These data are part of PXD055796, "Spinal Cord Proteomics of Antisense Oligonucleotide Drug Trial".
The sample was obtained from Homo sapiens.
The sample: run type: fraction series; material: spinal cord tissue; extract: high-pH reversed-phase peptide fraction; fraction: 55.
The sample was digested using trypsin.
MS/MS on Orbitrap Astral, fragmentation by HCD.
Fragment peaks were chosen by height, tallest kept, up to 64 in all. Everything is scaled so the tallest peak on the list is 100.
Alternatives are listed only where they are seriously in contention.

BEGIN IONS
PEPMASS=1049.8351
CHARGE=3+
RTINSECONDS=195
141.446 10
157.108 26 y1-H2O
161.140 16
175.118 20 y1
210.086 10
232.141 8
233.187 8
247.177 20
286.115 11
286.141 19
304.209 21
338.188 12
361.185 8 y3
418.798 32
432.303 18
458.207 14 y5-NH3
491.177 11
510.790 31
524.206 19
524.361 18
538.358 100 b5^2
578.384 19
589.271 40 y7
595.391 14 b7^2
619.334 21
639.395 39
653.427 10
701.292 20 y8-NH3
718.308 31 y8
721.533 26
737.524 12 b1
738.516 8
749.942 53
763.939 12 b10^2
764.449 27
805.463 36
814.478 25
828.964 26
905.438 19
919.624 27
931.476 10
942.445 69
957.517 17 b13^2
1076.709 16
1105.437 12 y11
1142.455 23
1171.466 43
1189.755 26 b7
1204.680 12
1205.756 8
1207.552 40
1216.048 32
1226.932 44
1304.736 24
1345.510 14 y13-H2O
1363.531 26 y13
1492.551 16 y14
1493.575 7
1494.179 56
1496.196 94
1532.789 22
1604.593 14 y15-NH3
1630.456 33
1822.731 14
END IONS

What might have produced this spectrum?
1. [TMTpro]-K[TMTpro]AGPLGGSSYEEEEEEEEGGGGGER (firm, 99%)

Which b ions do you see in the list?
b1, b5, b7, b10 and b13.

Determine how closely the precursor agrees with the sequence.
The m/z calculates to 1049.8330, so the error is +2.0 ppm.